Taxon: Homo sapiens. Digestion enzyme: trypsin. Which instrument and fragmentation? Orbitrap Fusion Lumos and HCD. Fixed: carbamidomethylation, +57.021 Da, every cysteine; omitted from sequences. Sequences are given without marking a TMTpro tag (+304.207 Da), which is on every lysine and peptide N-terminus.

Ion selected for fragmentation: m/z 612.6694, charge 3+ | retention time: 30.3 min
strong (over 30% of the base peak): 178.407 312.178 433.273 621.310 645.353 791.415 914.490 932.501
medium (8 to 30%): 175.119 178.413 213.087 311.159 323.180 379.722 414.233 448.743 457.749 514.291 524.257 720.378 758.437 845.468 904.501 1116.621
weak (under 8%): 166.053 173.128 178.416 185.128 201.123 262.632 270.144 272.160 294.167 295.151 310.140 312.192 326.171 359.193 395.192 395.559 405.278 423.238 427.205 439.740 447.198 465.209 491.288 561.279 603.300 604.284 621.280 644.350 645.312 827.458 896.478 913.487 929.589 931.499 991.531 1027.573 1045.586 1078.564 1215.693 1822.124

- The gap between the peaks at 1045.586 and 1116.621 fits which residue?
  The separation is 71.035, consistent with alanine (A) at residue mass 71.037.

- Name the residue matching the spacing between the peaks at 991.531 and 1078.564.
  The gap equals 87.033 and corresponds to serine (S), which has a residue mass of 87.032.

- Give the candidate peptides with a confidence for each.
  1. QPDLSSIAVPPDHR - 0.99

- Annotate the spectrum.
  * 621.31 = y5+
* 312.18 = y2+
* 645.35 = b3+
* 433.27 = b1+
* 914.49 = b6-H2O+
* 791.42 = y7+
* 932.50 = b6+
* 311.16 = y5++
* 720.38 = y6+
* 758.44 = b4+
* 524.26 = y4+
* 175.12 = y1+
* 845.47 = b5+
* 213.09 = internal-PD
* 1116.62 = b8+
* 904.50 = y8+
* 827.46 = b5-H2O+
* 604.28 = y5-NH3+
* 1045.59 = b7+
* 1078.56 = y10+
* 310.14 = internal-PPD
* 427.21 = y3+
* 991.53 = y9+
* 294.17 = y2-H2O+
* 603.30 = y5-H2O+
* 326.17 = internal-PDL
* 262.63 = y4++
* 447.20 = internal-PPDH
* 295.15 = y2-NH3+
* 405.28 = a1+
* 272.16 = internal-SIA
* 173.13 = internal-LS-CO
* 1215.69 = b9+
* 201.12 = internal-LS
* 1027.57 = b7-H2O+
* 185.13 = internal-IA
* 359.19 = internal-SSIA